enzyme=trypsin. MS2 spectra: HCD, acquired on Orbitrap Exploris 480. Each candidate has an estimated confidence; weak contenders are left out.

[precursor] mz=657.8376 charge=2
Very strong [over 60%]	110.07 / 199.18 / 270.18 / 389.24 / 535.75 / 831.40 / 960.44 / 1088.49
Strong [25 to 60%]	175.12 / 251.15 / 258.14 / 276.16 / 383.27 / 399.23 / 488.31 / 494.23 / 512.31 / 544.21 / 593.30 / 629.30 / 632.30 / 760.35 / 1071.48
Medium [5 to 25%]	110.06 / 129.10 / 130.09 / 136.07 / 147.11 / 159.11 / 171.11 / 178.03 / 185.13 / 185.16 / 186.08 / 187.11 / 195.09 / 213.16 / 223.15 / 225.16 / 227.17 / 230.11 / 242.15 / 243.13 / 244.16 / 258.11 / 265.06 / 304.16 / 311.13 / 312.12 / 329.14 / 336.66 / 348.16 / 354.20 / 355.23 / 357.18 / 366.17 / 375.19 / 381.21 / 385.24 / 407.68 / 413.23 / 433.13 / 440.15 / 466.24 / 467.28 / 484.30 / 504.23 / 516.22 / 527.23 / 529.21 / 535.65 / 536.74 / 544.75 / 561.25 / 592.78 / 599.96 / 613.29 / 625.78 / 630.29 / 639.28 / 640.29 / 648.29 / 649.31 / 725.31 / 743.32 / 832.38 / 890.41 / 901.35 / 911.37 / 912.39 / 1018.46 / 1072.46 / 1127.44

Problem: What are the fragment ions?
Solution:
175.12 y1
304.16 y2
375.19 y3
504.23 y4
632.30 y5
760.35 y6
831.40 y7
960.44 y8
1088.49 y9
544.75 y9++
227.17 b2
355.23 b3
743.32 y6-NH3
407.68 y7-NH3++
1071.48 y9-NH3
535.75 y9-H2O++
592.78 y10-NH3++
199.18 a2
649.31 precursor-NH3++
311.13 internal QEA-H2O
329.14 internal QEA

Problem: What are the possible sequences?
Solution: LIQEAQQEAER
How sure: high, 99%

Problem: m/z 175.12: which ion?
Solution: The peak at m/z 175.12 is y1: the last residue (R), charge 1+.

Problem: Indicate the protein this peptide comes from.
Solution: Ubiquitin-associated protein 1 (Ubap1, Q5XIS7), residues 71 to 81.

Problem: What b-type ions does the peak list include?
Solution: b2 and b3.